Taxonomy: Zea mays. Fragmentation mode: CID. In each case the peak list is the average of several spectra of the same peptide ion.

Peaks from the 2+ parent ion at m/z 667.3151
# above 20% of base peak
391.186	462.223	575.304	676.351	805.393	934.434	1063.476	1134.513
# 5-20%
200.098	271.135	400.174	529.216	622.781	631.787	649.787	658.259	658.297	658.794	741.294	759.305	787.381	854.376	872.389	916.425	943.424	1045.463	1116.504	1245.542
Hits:
#1 AQAEEETLASER 0.99
Chemical formula: C53H88N16O24
Explained intensity: 98%
Fragment assignments: b2 200.098; b3 271.135; y3 391.186; b4 400.174; y4 462.223; b5 529.216; y5 575.304; y11-H2O(2+) 622.781; y11(2+) 631.787; b6 658.259; parent-H2O(2+) 658.297; parent-NH3(2+) 658.794; y6 676.351; b7-H2O 741.294; b7 759.305; y7-H2O 787.381; y7 805.393; b8-H2O 854.376; b8 872.389; y8-H2O 916.425; y8 934.434; b9 943.424; y9-H2O 1045.463; y9 1063.476; y10-H2O 1116.504; y10 1134.513; y11-NH3 1245.542